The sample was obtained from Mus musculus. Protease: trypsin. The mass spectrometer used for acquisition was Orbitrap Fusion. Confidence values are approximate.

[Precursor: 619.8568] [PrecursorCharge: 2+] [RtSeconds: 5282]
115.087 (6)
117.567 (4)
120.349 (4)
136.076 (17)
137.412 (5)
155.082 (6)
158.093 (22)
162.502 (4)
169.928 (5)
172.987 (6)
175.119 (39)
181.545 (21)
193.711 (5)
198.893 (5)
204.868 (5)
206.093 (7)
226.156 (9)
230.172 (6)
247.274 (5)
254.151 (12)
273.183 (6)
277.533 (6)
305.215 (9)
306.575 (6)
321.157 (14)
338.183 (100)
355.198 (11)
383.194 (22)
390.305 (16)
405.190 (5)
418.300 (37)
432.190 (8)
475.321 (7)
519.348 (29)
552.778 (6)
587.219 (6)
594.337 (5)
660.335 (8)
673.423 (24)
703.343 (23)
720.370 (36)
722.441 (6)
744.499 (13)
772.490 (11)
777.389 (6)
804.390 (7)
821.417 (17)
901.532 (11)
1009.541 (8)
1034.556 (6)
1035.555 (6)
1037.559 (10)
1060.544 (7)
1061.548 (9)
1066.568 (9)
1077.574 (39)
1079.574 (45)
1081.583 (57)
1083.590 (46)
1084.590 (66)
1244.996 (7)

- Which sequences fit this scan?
  [+304.2071]-LTPGVEYR
Confidence: very high

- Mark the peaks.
  y1+: 175.119
y2+: 338.183
y6+: 720.370
y7+: 821.417
b1+: 418.300
b2+: 519.348
b4+: 673.423
b5+: 772.490
b6+: 901.532
y1-NH3+: 158.093
y2-NH3+: 321.157
y6-NH3+: 703.343
y7-NH3+: 804.390
a1+: 390.305
a5+: 744.499
int PG: 155.082
int PGV: 254.151
int TPGV: 355.198
int PGVE: 383.194
immonium Y: 136.076
whole tag: 305.215

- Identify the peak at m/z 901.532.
  m/z 901.532, ion b6+, the first 6 residues (LTPGVE), charge 1+.

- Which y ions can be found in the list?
  y1, y2, y6 and y7.

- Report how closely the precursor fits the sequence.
  The expected m/z is 619.8568, making the error -0.1 ppm.

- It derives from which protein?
  Tenascin (Tnc, Q80YX1), residues 1678 to 1685.